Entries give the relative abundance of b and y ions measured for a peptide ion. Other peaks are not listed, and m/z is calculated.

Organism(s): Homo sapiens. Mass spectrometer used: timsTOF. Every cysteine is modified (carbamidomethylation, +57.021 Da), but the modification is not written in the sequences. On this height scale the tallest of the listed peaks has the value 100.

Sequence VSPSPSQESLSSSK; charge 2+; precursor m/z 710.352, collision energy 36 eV
371.193: 49 [b(4)]
408.209: 50 [y(4)]
521.293: 60 [y(5)]
608.325: 77 [y(6)]
737.368: 100 [y(7)]
865.426: 100 [y(8)]
952.458: 42 [y(9)]
1049.511: 29 [y(10)]
1136.543: 63 [y(11)]

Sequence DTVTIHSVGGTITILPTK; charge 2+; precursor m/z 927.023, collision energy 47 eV
316.150: 50 [b(3)]
345.213: 68 [y(3)]
417.198: 46 [b(4)]
458.297: 100 [y(4)]
530.282: 49 [b(5)]
667.341: 42 [b(6)]
754.373: 13 [b(7)]
853.441: 16 [b(8)]
967.484: 40 [b(10)]
1000.604: 8 [y(10)]
1181.616: 51 [b(12)]
1323.763: 34 [y(13)]

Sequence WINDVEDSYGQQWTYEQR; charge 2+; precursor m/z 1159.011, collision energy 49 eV
300.171: 88 [b(2)]
432.220: 100 [y(3)]
529.241: 42 [b(4)]
595.283: 51 [y(4)]
628.309: 50 [b(5)]
696.331: 18 [y(5)]
757.352: 73 [b(6)]
882.410: 88 [y(6)]
959.411: 26 [b(8)]
1010.469: 67 [y(7)]
1138.528: 31 [y(8)]
1179.495: 71 [b(10)]
1195.549: 60 [y(9)]
1689.714: 47 [y(13)]

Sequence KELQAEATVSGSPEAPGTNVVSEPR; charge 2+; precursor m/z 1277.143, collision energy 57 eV
272.172: 85 [y(2)]
699.367: 69 [b(6)]
800.426: 77 [y(7)]
970.520: 95 [b(9)]
1055.548: 42 [y(10)]
1201.606: 34 [b(12)]
1498.738: 100 [b(15)]

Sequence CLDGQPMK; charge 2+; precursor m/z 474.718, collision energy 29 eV
375.206: 100 [y(3)]
503.265: 57 [y(4)]
560.286: 33 [y(5)]
574.229: 54 [b(5)]
671.282: 56 [b(6)]
675.313: 52 [y(6)]
788.397: 54 [y(7)]

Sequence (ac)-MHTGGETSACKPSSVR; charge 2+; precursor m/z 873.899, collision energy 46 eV
311.117: 29 [b(2)]
361.219: 34 [y(3)]
412.165: 16 [b(3)]
545.304: 36 [y(5)]
655.250: 100 [b(6)]
904.467: 30 [y(8)]
991.499: 18 [y(9)]
1092.547: 24 [y(10)]
1436.680: 24 [y(14)]

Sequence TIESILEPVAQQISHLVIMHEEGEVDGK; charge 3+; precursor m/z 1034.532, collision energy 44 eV
344.182: 85 [b(3)]
431.214: 78 [b(4)]
544.298: 84 [b(5)]
657.382: 79 [b(6)]
786.424: 30 [b(7)]
862.379: 32 [y(8)]
883.477: 60 [b(8)]
960.978: 77 [y(17)(2+)]
1110.060: 33 [y(20)(2+)]
1130.478: 56 [y(10)]
1158.586: 73 [y(21)(2+)]
1223.108: 95 [y(22)(2+)]
1279.650: 100 [y(23)(2+)]

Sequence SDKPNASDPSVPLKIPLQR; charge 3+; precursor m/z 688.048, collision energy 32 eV
331.161: 60 [b(3)]
377.750: 53 [y(6)(2+)]
482.819: 100 [y(8)(2+)]
513.314: 74 [y(4)]
613.294: 52 [b(6)]
624.395: 77 [y(11)(2+)]
626.398: 42 [y(5)]
815.353: 51 [b(8)]
866.491: 51 [y(16)(2+)]
867.577: 14 [y(7)]
964.630: 62 [y(8)]
999.438: 45 [b(10)]
1098.506: 38 [b(11)]

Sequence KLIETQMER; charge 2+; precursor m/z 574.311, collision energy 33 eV
355.270: 6 [b(3)]
484.313: 73 [b(4)]
563.261: 30 [y(4)]
664.308: 22 [y(5)]
713.419: 19 [b(6)]
793.351: 77 [y(6)]
906.435: 100 [y(7)]
1019.519: 72 [y(8)]

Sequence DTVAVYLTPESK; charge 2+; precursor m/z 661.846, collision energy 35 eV
217.082: 68 [b(2)]
316.150: 97 [b(3)]
387.187: 100 [b(4)]
460.240: 62 [y(4)]
486.256: 30 [b(5)]
561.288: 28 [y(5)]
649.319: 38 [b(6)]
674.372: 49 [y(6)]
762.403: 25 [b(7)]
837.435: 80 [y(7)]
863.451: 25 [b(8)]
936.504: 62 [y(8)]
1007.541: 37 [y(9)]
1106.609: 15 [y(10)]

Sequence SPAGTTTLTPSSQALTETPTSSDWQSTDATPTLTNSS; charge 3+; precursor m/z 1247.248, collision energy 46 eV
307.125: 100 [y(3)]
408.173: 34 [y(4)]
414.198: 76 [b(5)]
719.357: 90 [y(7)]
729.378: 53 [b(8)]
820.405: 75 [y(8)]
830.425: 23 [b(9)]
1006.469: 59 [y(10)]
1014.510: 94 [b(11)]
1194.548: 31 [y(12)]
1300.638: 94 [b(14)]
1413.722: 61 [b(15)]
1514.770: 56 [b(16)]
1643.812: 72 [b(17)]

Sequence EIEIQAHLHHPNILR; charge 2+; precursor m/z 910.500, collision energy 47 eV
612.383: 48 [y(5)]
613.319: 35 [b(5)]
684.356: 68 [b(6)]
749.442: 71 [y(6)]
821.415: 100 [b(7)]
886.501: 56 [y(7)]
999.585: 90 [y(8)]
1136.644: 52 [y(9)]
1207.681: 52 [y(10)]